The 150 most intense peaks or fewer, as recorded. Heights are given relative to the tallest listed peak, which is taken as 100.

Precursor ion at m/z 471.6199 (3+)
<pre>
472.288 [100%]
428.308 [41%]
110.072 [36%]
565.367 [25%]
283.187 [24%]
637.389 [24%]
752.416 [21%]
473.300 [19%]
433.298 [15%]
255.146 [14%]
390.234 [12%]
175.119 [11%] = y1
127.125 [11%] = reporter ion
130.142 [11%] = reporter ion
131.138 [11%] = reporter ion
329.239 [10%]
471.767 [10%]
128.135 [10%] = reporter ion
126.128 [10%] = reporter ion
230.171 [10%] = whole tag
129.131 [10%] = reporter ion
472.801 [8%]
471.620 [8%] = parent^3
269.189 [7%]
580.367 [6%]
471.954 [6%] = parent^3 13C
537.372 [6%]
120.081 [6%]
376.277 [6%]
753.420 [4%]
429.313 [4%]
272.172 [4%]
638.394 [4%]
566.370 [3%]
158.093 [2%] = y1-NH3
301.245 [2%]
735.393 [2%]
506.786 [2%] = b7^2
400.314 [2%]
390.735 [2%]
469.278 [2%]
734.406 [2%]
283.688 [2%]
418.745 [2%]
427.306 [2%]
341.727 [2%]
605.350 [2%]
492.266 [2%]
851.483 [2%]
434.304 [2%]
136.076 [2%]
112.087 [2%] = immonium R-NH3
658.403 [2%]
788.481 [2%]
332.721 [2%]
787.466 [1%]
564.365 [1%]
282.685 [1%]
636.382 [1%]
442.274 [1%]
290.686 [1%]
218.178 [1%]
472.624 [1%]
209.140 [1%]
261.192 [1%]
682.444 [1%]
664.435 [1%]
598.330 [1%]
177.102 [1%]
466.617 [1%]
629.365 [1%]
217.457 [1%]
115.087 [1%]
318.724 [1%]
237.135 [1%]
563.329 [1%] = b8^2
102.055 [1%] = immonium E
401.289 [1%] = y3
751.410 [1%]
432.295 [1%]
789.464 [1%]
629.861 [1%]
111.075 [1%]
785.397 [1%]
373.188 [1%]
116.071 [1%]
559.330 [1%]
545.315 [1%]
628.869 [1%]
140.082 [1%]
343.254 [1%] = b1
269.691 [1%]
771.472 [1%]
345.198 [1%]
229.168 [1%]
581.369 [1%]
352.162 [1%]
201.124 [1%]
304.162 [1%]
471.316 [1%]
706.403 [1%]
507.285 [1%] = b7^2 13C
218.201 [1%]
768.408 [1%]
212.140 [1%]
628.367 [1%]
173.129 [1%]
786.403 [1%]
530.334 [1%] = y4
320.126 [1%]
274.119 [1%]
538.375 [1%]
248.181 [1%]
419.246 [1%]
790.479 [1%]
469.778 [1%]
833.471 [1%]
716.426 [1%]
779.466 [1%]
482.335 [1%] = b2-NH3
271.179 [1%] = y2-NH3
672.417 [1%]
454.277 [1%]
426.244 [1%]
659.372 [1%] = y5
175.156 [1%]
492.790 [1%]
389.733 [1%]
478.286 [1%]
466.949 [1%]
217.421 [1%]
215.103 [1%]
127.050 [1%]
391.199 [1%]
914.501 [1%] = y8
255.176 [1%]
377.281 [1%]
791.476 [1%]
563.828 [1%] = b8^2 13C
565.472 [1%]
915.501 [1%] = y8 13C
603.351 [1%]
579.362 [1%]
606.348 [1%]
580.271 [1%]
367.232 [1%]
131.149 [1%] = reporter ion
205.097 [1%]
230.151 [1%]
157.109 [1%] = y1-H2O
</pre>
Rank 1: [TMT6plex]-LRPSAEELLR, 90%
Modifications: a TMT 6/10/11-plex tag on the N-terminus
Monoisotopic mass: 1411.8350 Da
Error: +2.0 ppm
Backbone bonds with an ion: 7 of 9
Organism: Rattus norvegicus
Precursor neutral mass: 1411.838 Da
Order not fixed by the main ion series: P3-A5

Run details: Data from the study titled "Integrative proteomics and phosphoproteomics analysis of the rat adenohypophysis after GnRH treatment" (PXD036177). The sample material stems from Rattus norvegicus. Enzymatic digestion was performed using trypsin. Setup: Q Exactive HF, HCD.